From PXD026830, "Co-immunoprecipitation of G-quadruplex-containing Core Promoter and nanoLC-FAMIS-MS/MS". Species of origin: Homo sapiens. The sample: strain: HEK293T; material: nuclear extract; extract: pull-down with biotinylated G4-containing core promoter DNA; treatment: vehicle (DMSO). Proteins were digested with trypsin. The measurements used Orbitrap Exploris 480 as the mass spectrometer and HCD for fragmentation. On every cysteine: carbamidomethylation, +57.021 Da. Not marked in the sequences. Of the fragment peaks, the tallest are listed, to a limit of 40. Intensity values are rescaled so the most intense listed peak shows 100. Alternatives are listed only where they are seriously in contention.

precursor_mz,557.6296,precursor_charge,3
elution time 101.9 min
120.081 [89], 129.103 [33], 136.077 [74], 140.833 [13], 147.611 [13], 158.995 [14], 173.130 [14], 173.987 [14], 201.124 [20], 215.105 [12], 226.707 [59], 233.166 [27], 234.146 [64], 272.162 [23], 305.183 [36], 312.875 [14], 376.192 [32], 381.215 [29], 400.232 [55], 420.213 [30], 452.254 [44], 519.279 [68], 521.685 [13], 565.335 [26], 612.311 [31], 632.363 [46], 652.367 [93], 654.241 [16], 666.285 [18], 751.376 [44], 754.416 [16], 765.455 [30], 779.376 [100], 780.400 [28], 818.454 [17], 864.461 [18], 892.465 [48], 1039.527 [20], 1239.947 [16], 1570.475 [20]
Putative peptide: YSGRDSLIFLVDASK (confident, 99%)
Monoisotopic mass: 1669.8675 Da
Share of listed intensity explained: 57%
Cleavages seen: 9 of 14
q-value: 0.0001
Protein: X-ray repair cross-complementing protein 6 (XRCC6, P12956)
Measured neutral mass: 1669.867 Da
Assigned peaks: b7 at 779.376, imm F at 120.081, imm Y at 136.077, y5 at 519.279, y2 at 234.146, b8 at 892.465, y6 at 632.363, a7 at 751.376, y3 at 305.183, y1-H2O at 129.103, y4 at 420.213, y7-H2O 2+ at 381.215, b9 at 1039.527, internal-SL at 201.124, a8 at 864.461, b6 at 666.285, y14 2+ at 754.416, internal-SL-CO at 173.130, internal-VD at 215.105